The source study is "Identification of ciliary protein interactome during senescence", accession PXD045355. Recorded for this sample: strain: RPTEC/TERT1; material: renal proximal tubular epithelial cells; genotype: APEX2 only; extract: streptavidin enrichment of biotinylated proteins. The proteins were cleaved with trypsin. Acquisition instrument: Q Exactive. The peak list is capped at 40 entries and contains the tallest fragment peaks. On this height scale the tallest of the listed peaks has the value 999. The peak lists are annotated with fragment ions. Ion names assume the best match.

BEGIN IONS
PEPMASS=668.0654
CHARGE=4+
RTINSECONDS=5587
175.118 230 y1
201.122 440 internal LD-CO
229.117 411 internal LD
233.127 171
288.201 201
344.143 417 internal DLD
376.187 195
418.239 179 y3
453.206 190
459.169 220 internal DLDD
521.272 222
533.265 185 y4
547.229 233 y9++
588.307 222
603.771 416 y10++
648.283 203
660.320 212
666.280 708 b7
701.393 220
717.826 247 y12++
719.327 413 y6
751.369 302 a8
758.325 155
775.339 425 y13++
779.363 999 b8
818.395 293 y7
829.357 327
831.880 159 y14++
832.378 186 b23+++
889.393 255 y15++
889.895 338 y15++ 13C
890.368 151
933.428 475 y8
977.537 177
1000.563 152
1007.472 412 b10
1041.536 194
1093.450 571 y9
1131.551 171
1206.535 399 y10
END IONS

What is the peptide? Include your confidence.
LEHGDGGILDLDDILC[+57.0215]DVADDKDR 99%

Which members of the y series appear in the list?
y1, y3, y4, y6, y7, y8, y9, y10, y12, y13, y14 and y15.

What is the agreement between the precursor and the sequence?
Theoretical m/z 668.0644; mass error +1.4 ppm.